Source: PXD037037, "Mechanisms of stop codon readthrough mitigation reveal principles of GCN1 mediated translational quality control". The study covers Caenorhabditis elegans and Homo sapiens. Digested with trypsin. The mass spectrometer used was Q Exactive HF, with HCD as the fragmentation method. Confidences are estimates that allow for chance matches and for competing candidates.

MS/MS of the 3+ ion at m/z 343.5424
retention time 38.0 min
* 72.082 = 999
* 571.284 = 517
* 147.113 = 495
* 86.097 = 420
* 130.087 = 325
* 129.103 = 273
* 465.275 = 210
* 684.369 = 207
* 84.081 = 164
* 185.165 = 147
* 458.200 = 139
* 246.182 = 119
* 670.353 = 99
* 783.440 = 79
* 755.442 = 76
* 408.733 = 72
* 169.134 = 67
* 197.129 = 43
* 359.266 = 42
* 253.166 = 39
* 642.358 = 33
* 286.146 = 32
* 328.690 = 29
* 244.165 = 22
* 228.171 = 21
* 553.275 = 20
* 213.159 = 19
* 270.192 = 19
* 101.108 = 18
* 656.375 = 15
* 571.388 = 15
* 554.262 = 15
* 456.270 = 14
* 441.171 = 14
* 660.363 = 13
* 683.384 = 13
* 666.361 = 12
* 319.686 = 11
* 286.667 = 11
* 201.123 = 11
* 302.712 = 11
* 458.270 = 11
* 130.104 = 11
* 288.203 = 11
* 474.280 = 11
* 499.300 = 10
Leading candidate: VIREGDIVK [99%]
Elemental formula: C45H81N13O14
Calculated mass: 1027.6026 Da
Matched intensity: 77%
Bonds covered: 6 of 8
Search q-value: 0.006
Order taken from the database: E4-D6
Fragment matches: Imm-V at 72.08, Imm-K-NH3 at 84.08, Imm-L/I at 86.10, Imm-K at 101.11, y1-H2O at 129.10, y1-NH3 at 130.09, y1-H2O M+1 at 130.10, y1 at 147.11, a2 at 185.17, b2 at 213.16, y2-H2O at 228.17, y2 at 246.18, internal IR at 270.19, y3 at 359.27, y7++ at 408.73, y8-H2O++ at 456.27, internal REGD at 458.20, y8++ at 465.28, a6 at 642.36, y6 at 660.36, b6 at 670.35, a7 at 755.44, b7 at 783.44